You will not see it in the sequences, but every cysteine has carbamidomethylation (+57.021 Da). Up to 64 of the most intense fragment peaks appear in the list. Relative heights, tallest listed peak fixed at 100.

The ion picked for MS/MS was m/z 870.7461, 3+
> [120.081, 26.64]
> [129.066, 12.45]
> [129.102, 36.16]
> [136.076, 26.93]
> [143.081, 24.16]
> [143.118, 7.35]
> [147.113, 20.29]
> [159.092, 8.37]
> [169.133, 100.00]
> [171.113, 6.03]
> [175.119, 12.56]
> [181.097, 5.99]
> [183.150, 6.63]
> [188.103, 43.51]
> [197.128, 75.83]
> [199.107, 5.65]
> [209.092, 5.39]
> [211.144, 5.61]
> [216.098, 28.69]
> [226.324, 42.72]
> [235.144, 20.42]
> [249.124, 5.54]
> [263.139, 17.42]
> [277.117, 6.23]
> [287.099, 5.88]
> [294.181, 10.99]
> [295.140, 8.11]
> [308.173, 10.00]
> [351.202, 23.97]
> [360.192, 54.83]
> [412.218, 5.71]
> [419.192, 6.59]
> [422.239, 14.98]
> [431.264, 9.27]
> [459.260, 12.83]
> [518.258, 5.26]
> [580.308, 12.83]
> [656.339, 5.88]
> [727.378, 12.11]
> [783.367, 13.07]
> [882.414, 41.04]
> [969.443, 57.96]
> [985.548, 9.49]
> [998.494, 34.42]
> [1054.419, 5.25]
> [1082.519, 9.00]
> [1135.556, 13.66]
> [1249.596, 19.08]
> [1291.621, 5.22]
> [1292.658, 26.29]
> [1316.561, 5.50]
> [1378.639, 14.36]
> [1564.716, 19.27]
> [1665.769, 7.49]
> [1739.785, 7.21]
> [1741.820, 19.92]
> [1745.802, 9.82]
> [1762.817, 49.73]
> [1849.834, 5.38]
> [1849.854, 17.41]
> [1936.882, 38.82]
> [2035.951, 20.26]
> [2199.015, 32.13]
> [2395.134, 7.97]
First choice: NTPVYVSSPTWENHN(deam)GVFSAAGFK
Match confidence: fairly confident, 95%
PTMs: deamidation on N15 | Chemical formula: C119H168N30O37 | Precursor mass error: -0.8 ppm | Cleavages seen: 18 of 23 | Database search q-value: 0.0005 | Protein match: Aspartate aminotransferase, cytoplasmic (Got1, P13221) | Residues: 131-154 | Protein's organism: Rattus norvegicus | Measured neutral mass: 2609.216 Da
Labelled peaks:
* 147.113 = y1
* 294.181 = y2
* 351.202 = y3
* 422.239 = y4
* 580.308 = y6
* 727.378 = y7
* 998.494 = y10
* 1135.556 = y11
* 1249.596 = y12
* 1378.639 = y13
* 1564.716 = y14
* 1665.769 = y15
* 1762.817 = y16
* 1849.854 = y17
* 1936.882 = y18
* 2035.951 = y19
* 2199.015 = y20
* 2395.134 = y22
* 216.098 = b2
* 412.218 = b4
* 129.102 = y1-H2O
* 1745.802 = y16-NH3
* 295.140 = b3-H2O
* 656.339 = b6-H2O
* 188.103 = a2
* 129.066 = AG internal
* 143.081 = AA internal
* 169.133 = PV-CO internal
* 171.113 = TP-CO internal
* 181.097 = TP-H2O internal
* 197.128 = PV internal
* 199.107 = TP internal
* 235.144 = VY-CO internal
* 263.139 = VY internal
* 360.192 = PVY internal
* 419.192 = N(deam)GVF internal
* 459.260 = PVYV internal
* 120.081 = imm(F)
* 136.076 = imm(Y)
* 159.092 = imm(W)

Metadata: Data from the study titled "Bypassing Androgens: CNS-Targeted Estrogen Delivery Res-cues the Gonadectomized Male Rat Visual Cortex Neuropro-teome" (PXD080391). Species of origin: Rattus norvegicus. Proteins were subjected to digestion with trypsin. Acquisition was done on Orbitrap Exploris 480.